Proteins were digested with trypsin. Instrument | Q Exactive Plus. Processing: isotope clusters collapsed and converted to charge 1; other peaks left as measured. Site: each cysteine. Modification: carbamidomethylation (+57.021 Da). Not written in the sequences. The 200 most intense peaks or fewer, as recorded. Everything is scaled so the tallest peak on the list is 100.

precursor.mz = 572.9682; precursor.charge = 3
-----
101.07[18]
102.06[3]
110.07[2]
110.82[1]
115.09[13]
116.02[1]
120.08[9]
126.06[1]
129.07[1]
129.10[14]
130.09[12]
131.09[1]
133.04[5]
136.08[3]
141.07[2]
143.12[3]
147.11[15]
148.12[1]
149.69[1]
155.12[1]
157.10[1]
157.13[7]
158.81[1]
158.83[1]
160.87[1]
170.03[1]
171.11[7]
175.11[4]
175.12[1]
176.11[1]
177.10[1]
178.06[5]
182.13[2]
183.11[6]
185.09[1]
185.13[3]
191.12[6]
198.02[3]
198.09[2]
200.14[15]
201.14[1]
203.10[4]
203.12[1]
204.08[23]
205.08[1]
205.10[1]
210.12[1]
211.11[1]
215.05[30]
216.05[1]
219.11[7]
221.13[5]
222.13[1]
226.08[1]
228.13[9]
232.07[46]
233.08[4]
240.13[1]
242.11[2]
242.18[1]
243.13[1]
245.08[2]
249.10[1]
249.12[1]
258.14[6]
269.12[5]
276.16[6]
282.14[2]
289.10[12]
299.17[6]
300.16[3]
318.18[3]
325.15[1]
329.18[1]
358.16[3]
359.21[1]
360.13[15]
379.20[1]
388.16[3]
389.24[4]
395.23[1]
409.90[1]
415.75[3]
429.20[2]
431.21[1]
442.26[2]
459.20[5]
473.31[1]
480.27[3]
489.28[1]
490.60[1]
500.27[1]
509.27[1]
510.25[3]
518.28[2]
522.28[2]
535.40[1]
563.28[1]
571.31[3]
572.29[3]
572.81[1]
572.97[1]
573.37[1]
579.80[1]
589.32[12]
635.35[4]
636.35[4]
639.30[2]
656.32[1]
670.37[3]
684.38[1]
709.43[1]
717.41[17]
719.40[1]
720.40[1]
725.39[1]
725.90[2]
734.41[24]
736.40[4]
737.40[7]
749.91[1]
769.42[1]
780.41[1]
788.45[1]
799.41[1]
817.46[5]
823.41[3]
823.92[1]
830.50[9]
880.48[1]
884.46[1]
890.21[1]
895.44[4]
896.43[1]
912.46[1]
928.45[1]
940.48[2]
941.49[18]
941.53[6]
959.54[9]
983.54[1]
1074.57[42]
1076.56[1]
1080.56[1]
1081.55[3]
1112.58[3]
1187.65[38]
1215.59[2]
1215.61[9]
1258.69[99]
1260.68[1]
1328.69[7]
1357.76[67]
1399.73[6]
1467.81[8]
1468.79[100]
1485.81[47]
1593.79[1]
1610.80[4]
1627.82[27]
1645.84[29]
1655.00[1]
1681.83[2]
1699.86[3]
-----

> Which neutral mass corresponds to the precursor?
1715.883 Da, where the mass equals 3 times (m/z − 1.00728).

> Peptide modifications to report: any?
The answer is no.

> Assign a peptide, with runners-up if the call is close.
ACQVALDEIKAEIEK
Chance of being right: 0.99

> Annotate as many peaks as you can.
y1 (147.11), y2 (276.16), y3 (389.24), y4 (518.28), y5 (589.32), y6 (717.41), y6^2+ (359.21), y7 (830.50), y7^2+ (415.75), y8 (959.54), y8^2+ (480.27), y9 (1074.57), y10 (1187.65), y11 (1258.69), y12 (1357.76), y13 (1485.81), y14 (1645.84), b2 (232.07), b3 (360.13), b4 (459.20), y1-H2O (129.10), y1-NH3 (130.09), y2-H2O (258.14), y4-H2O (500.27), y5-H2O (571.31), y8-H2O (941.53), y13-H2O (1467.81), y13-NH3 (1468.79), y13-H2O^2+ (734.41), y14-H2O (1627.82), a2 (204.08), precursor^3+ (572.97), VA-CO internal (143.12), AL-CO internal (157.13), VA internal (171.11), AL internal (185.13), KA internal (200.14), QV internal (228.13), IK internal (242.18), EI internal (243.13), DE internal (245.08), CQ internal (289.10), QVA internal (299.17), ALD internal (300.16), KAE internal (329.18), LDE internal (358.16), CQV internal (388.16), ALDE internal (429.20), EIKA internal (442.26), imm. Q (101.07), imm. E (102.06), imm. C(cam) (133.04), y1-NH3 M+1 (131.09), y1 M+1 (148.12), KA internal M+1 (201.14), a2 M+1 (205.08), b2 M+1 (233.08)